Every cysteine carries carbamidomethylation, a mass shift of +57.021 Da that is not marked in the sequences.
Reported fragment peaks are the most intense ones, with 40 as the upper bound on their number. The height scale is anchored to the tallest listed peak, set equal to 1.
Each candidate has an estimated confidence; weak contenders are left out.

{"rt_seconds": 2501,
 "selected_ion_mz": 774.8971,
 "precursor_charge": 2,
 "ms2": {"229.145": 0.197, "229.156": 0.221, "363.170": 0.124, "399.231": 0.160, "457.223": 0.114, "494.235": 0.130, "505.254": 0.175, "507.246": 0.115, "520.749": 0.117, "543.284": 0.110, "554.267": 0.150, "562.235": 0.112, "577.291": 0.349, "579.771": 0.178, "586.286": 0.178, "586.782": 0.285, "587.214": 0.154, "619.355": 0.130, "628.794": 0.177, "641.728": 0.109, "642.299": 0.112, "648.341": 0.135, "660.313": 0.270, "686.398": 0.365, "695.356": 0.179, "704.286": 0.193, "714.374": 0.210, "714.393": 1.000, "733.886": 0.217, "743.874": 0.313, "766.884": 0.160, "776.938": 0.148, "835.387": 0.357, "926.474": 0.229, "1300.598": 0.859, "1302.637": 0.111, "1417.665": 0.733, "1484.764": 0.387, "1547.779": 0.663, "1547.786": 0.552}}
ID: IERPAFPDTGSM[Oxidation]VL, probable, 85%
Modified residues: oxidation on M12 | Precursor mass error: +9.2 ppm | Explained intensity: 42% | Bonds covered: 5 of 13 | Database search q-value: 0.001 | Peptide ends: one end was not made by the enzyme
Assigned peaks:
* 714.393 = b6
* 1300.598 = b12-H2O
* 1417.665 = b13
* 686.398 = a6
* 835.387 = y8
* 577.291 = b11-H2O^2
* 926.474 = b8
* 586.286 = b11^2
* 505.254 = b9-H2O^2
* 399.231 = b3

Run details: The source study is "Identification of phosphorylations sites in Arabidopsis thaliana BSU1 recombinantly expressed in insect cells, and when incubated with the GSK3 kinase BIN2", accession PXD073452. Organism(s): Arabidopsis thaliana. The study maps in vitro phosphorylation sites of the Arabidopsis phosphatase BSU1 (Kelch domain, phosphatase domain and full-length protein) expressed in baculovirus-infected insect cells. The proteins were analysed alone (control) or after incubation with the GSK3 kinase BIN2 expressed in E. coli, with ATP and MgCl2. The protease used was chymotrypsin.